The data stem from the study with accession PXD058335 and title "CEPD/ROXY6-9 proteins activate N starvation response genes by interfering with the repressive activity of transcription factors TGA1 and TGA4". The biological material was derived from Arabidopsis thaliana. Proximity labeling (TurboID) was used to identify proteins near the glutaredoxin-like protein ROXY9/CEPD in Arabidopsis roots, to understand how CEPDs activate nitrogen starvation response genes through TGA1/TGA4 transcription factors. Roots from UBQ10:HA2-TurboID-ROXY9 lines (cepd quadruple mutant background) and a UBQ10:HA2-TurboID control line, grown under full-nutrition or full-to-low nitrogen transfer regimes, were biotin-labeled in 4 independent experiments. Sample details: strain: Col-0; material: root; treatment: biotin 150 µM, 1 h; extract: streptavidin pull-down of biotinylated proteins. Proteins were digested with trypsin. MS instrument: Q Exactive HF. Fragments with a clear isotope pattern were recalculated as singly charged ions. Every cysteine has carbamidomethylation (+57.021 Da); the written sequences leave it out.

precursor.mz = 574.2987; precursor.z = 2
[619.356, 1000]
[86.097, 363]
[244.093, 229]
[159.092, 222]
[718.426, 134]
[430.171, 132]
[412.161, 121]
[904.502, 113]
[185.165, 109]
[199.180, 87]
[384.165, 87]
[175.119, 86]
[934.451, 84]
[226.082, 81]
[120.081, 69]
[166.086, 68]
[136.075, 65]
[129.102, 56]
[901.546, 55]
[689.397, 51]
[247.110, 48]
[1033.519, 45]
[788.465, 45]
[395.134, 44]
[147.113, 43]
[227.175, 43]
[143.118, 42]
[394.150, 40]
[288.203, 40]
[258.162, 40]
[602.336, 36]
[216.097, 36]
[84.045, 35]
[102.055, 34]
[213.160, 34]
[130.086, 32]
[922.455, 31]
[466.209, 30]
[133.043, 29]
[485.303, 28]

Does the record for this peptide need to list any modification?
No reportable modification.

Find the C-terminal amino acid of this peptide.
Arginine, R.

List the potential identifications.
ENWVPAYLR
Est. probability: 0.99

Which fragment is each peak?
84.045 [imm(E-H2O)], 86.097 [imm(L/I)], 102.055 [a1], 136.075 [imm(Y)], 159.092 [imm(W)], 175.119 [y1], 216.097 [a2], 226.082 [b2-H2O], 244.093 [b2], 288.203 [y2], 412.161 [b3-H2O], 430.171 [b3], 619.356 [y5], 718.426 [y6], 904.502 [y7]

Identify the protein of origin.
Protein FAR1-RELATED SEQUENCE 12 (FRS12, Q3E7I5), residues 549 to 557 (other genes whose proteins hold it: 2).

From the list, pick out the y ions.
y1, y2, y5, y6 and y7.

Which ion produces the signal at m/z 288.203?
The peak at m/z 288.203 comes from y2, that is, the last 2 residues (LR), charge 1+.